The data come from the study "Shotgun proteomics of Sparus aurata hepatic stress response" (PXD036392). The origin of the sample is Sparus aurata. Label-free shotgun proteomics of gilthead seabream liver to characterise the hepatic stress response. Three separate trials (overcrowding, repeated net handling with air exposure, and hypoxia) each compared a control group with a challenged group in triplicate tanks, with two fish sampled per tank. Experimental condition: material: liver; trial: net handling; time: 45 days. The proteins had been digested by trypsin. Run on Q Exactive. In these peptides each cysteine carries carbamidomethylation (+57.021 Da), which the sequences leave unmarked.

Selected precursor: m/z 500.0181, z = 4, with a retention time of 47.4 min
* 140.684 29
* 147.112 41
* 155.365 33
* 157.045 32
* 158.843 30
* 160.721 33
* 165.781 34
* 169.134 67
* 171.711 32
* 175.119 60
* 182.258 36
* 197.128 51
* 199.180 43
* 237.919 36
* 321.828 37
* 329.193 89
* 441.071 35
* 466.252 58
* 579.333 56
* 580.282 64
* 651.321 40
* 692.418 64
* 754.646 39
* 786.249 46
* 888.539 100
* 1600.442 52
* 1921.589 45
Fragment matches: 169.134 = internal-PV-28; 175.119 = y1; 197.128 = internal-PV; 329.193 = y3; 466.252 = y4; 579.333 = y5; 580.282 = b6; 651.321 = b7; 692.418 = y6; 888.539 = y8
Putative peptide: ATAHAQAQLGCPVIIHPGR
Assignment confidence: 90%
Elemental formula: C86H141N29O24S
Calculated monoisotopic mass: 1996.0425 Da
Precursor mass error: +0.4 ppm
Intensity explained: 51%
Taxon: Sparus aurata
Precursor neutral mass: 1996.043 Da